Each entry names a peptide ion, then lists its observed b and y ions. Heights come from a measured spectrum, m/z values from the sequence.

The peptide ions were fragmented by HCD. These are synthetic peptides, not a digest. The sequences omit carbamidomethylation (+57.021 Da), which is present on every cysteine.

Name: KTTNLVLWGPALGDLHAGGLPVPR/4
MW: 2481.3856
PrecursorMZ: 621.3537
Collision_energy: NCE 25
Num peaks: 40
175.119 13 y1
186.124 13 y3(2+)
234.650 29 y4(2+)
272.172 68 y2
279.666 13 b5(2+)
329.200 99 b6(2+)
385.742 46 b7(2+)
445.241 28 b4
452.262 24 y9(2+)
458.261 9 y14(3+)
468.293 134 y4
478.782 65 b8(2+)
490.612 869 y15(3+)
507.293 137 b9(2+)
508.804 121 y10(2+)
509.619 195 y16(3+)
555.819 30 b10(2+)
558.325 189 b5
566.317 105 y11(2+)
571.646 200 y17(3+)
591.338 37 b11(2+)
594.828 548 y12(2+)
609.341 90 y18(3+)
642.363 27 y19(3+)
651.370 348 y13(2+)
657.393 349 b6
686.888 202 y14(2+)
695.420 81 y7
735.415 999 y15(2+)
763.926 919 y16(2+)
766.457 97 y8
770.477 526 b7
856.965 341 y17(2+)
903.516 27 y9
913.507 90 y18(2+)
956.556 148 b8
1013.578 176 b9
1016.600 20 y10
1181.668 19 b11
1188.648 24 y12

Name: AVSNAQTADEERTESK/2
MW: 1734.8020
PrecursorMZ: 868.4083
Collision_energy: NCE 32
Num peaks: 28
147.113 74 y1
171.113 263 b2
234.145 303 y2
258.145 99 b3
372.188 113 b4
443.225 260 b5
464.235 44 y4
571.283 52 b6
583.270 21 y10(2+)
620.336 160 y5
647.299 58 y11(2+)
672.331 29 b7
682.818 187 y12(2+)
739.840 211 y13(2+)
749.379 187 y6
783.356 744 y14(2+)
832.890 73 y15(2+)
878.421 378 y7
993.448 448 y8
1064.485 580 y9
1165.533 999 y10
1272.582 28 b12
1293.592 469 y11
1364.629 250 y12
1478.672 91 y13
1502.672 144 b14
1565.704 251 y14
1589.704 22 b15

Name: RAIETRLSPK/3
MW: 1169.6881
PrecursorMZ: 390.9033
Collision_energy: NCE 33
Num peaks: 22
147.113 55 y1
228.146 77 b2
244.166 110 y2
331.198 26 y3
341.230 121 b3
351.219 137 y6(2+)
364.214 460 b6(2+)
420.756 198 b7(2+)
444.282 14 y4
464.272 999 b8(2+)
470.272 250 b4
472.282 16 y8(2+)
507.801 14 y9(2+)
512.799 62 b9(2+)
571.320 39 b5
600.383 4 y5
701.430 14 y6
727.421 5 b6
830.473 18 y7
840.505 20 b7
943.557 10 y8
1014.594 13 y9

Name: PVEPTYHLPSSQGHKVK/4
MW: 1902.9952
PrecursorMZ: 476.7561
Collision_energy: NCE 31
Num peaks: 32
147.113 243 y1
197.128 319 b2
246.181 73 y2
256.171 50 y4(2+)
284.682 43 y5(2+)
323.182 68 y9(3+)
326.171 215 b3
374.276 63 y3
392.227 25 y7(2+)
406.563 110 y11(3+)
412.701 686 b7(2+)
423.224 35 b4
435.743 56 y8(2+)
469.243 185 b8(2+)
484.270 999 y9(2+)
511.335 40 y4
524.271 101 b5
526.951 319 y14(3+)
540.812 158 y10(2+)
561.285 30 b10(2+)
568.357 164 y5
604.801 38 b11(2+)
609.341 157 y11(2+)
687.335 238 b6
690.873 53 y12(2+)
696.415 42 y6
783.447 109 y7
789.923 229 y14(2+)
824.394 128 b7
870.479 118 y8
967.532 167 y9
1080.616 27 y10

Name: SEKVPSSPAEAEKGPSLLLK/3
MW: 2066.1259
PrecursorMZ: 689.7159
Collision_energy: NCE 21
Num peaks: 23
147.113 13 y1
217.082 17 b2
260.197 10 y2
345.177 101 b3
428.287 10 y8(2+)
444.245 367 b4
528.327 13 y10(2+)
541.298 5 b5
606.791 10 b12(2+)
670.450 10 y6
670.838 22 b13(2+)
676.893 8 y13(2+)
699.349 18 b14(2+)
720.409 15 y14(2+)
727.471 40 y7
763.925 18 y15(2+)
812.451 999 y16(2+)
847.933 9 b17(2+)
861.985 202 y17(2+)
904.475 24 b18(2+)
926.033 26 y18(2+)
961.017 20 b19(2+)
1212.574 11 b12

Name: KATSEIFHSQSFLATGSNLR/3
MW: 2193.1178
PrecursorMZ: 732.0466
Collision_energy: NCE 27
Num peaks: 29
175.119 64 y1
200.139 97 b2
301.187 74 b3
388.219 72 b4
457.740 99 b8(2+)
489.772 59 y9(2+)
501.256 121 b9(2+)
546.299 269 y5
565.285 321 b10(2+)
608.801 276 b11(2+)
630.346 91 b6
647.347 580 y6
682.336 408 b12(2+)
709.363 154 y13(2+)
718.384 999 y7
738.878 499 b13(2+)
774.396 436 b14(2+)
777.414 161 b7
824.920 110 b15(2+)
831.468 527 y8
914.473 136 b8
947.476 183 y17(2+)
978.537 203 y9
998.000 561 y18(2+)
1001.505 89 b9
1033.519 467 y19(2+)
1065.569 292 y10
1193.627 139 y11
1280.659 187 y12

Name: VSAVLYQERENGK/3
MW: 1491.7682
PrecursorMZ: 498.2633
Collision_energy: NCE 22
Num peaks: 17
147.113 2 y1
187.108 164 b2
258.145 38 b3
318.177 8 y3
357.213 31 b4
430.715 10 y7(2+)
470.297 14 b5
512.246 129 y8(2+)
523.785 3 b9(2+)
568.788 311 y9(2+)
618.323 263 y10(2+)
645.328 12 b11(2+)
653.841 999 y11(2+)
697.357 970 y12(2+)
860.422 7 y7
1023.485 10 y8
1136.569 3 y9

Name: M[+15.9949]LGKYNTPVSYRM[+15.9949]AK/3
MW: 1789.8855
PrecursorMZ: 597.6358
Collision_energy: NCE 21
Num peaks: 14
147.113 81 y1
261.127 276 b2
386.195 67 y6(2+)
412.702 146 b7(2+)
461.229 95 b8(2+)
484.255 321 y8(2+)
510.763 104 b9(2+)
591.800 106 y10(2+)
673.332 560 y11(2+)
737.380 186 y12(2+)
765.890 999 y13(2+)
771.382 110 y6
824.397 161 b7
967.503 82 y8

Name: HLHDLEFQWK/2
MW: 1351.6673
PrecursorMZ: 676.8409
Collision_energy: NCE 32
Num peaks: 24
147.113 150 y1
251.150 999 b2
308.664 9 b5(2+)
333.192 380 y2
373.185 76 b6(2+)
388.209 35 b3
446.719 61 b7(2+)
461.251 60 y3
503.236 109 b4
510.749 83 b8(2+)
551.769 227 y8(2+)
603.788 15 b9(2+)
608.311 249 y9(2+)
608.319 249 y4
616.320 73 b5
737.362 80 y5
745.363 194 b6
850.446 146 y6
892.431 139 b7
965.473 199 y7
1020.490 210 b8
1102.532 555 y8
1206.569 27 b9
1215.616 75 y9

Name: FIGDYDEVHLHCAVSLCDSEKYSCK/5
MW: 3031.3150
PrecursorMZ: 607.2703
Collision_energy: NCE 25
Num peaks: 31
147.113 180 y1
261.160 976 b2
307.143 51 y2
343.171 68 y5(2+)
394.175 67 y3
451.208 225 y7(2+)
496.219 42 b12(3+)
508.721 36 y8(2+)
519.898 117 b13(3+)
557.239 127 y4
569.578 178 y14(3+)
588.737 151 y9(2+)
615.264 169 y15(3+)
645.279 142 y10(2+)
652.959 169 y16(3+)
688.795 693 y11(2+)
698.645 518 y17(3+)
731.668 407 y18(3+)
738.329 403 y12(2+)
773.847 203 y13(2+)
774.682 429 y19(3+)
779.343 76 b13(2+)
813.024 999 y20(3+)
814.376 176 y6
853.863 171 y14(2+)
867.379 644 y21(3+)
905.721 114 y22(3+)
922.392 89 y15(2+)
924.728 174 y23(3+)
1016.435 87 y8
1176.466 66 y9